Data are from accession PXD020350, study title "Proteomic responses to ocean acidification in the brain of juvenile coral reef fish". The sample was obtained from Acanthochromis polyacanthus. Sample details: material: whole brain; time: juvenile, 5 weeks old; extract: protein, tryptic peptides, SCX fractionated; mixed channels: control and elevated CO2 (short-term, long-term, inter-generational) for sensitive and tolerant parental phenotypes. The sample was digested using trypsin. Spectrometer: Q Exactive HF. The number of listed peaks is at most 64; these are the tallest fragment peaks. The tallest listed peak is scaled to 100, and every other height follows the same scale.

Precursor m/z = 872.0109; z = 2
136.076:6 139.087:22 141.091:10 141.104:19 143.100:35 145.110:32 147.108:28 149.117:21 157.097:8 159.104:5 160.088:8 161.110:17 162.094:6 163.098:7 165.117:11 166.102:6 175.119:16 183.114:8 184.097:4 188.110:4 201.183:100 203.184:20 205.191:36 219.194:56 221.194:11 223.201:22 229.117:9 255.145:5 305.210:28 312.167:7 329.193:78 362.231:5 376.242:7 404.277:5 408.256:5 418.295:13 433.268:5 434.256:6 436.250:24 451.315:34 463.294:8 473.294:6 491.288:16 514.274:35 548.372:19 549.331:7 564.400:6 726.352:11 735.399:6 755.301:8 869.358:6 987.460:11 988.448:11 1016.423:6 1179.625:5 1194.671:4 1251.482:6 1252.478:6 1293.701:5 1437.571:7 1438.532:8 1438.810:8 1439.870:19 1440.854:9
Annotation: 305.21 = whole tag, 408.26 = a1+, 436.25 = b1+, 451.32 = y1+, 549.33 = b2+, 564.40 = y2+, 735.40 = b4+, 1179.63 = b8+, 1194.67 = y8+
Likeliest peptide: (+304.21)-MLGETLTELK(+304.21) (confidence 0.90)
Elemental formula: C63[13C]14H135N17[15N]2O23S; Calculated mass: 1742.0109 Da; Precursor error: -2.1 ppm; Explained intensity: 12%; Stretches of unproven order: G3-E4, T5-E8